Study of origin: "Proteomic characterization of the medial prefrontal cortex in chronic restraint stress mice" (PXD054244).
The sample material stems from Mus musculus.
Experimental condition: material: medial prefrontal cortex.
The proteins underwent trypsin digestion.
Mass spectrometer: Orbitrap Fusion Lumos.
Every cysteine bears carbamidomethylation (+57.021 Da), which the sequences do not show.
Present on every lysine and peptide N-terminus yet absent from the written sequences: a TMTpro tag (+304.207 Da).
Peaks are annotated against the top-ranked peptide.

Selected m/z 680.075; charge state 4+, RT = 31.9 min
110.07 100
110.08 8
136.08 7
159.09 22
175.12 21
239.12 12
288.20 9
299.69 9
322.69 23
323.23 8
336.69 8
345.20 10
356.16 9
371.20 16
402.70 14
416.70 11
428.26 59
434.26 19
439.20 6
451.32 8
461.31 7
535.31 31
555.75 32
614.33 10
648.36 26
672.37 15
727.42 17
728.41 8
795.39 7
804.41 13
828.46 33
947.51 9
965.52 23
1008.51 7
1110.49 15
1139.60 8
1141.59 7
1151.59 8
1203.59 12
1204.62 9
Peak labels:
- 175.12: y1 +R
- 428.26: y4 +GPV
- 614.33: y6 +AD
- 727.42: y7 +L
- 828.46: y8 +T
- 965.52: y9 +H
- 804.41: y15^2
- 434.26: b1 +E
- 535.31: b2 +T
- 672.37: b3 +H
- 336.69: b3^2
- 416.70: b4^2 +C
- 1110.49: b6 +YD
- 555.75: b6^2
- 947.51: y9-18
- 795.39: y15-18^2
- 239.12: TH internal
- 110.07: imm(H)
- 136.08: imm(Y)
- 159.09: imm(W)
Call: ETHCYDPGSNTWHTLADGPVR
Conf.: confident
Could also be: none
PTMs: only the fixed ones; Molecular formula: C111[13C]7H174N32[15N]2O38S; Calculated mass: 2716.2625 Da; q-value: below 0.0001; Source protein: Kelch-like protein 22 (Klhl22, Q99JN2); Protein's organism: Mus musculus; Measured neutral mass: 2716.271 Da